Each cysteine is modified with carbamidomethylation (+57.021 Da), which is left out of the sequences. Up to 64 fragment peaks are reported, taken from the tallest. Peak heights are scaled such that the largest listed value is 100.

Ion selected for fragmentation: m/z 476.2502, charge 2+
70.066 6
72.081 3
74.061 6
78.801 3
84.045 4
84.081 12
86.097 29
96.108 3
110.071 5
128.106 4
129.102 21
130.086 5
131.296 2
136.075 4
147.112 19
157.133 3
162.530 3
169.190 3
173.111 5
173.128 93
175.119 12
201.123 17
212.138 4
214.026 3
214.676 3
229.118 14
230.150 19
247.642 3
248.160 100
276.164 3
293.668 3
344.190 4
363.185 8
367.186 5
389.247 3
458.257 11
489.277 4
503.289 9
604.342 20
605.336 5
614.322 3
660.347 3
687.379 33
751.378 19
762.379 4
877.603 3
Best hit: SIM[Oxidation]TNLTR
Est. probability: 99%
PTMs: oxidation on M3
Elemental formula: C38H70N12O14S
Theoretical neutral mass: 950.4855 Da
Error: +0.3 ppm
Taxon: Aspergillus brasiliensis
Order taken from the database: S1-I2
Ion assignments: 175.119 -> y1 | 276.164 -> y2 | 389.247 -> y3 | 503.289 -> y4 | 604.342 -> y5 | 751.378 -> y6 | 201.123 -> b2 | 293.668 -> y5-H2O++ | 687.379 -> y6-CH4SO | 367.186 -> y6-H2O++ | 173.128 -> a2 | 74.061 -> Imm-T | 86.097 -> Imm-L/I

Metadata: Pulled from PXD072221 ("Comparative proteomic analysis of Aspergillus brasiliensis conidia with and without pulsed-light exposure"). Species: Aspergillus brasiliensis CBS 101740. Sample details: strain: CBS 101740; material: conidia; treatment: untreated control; dose: 0 J/cm2. Proteolytic enzyme: trypsin. The experiment used Q Exactive HF as its mass spectrometer.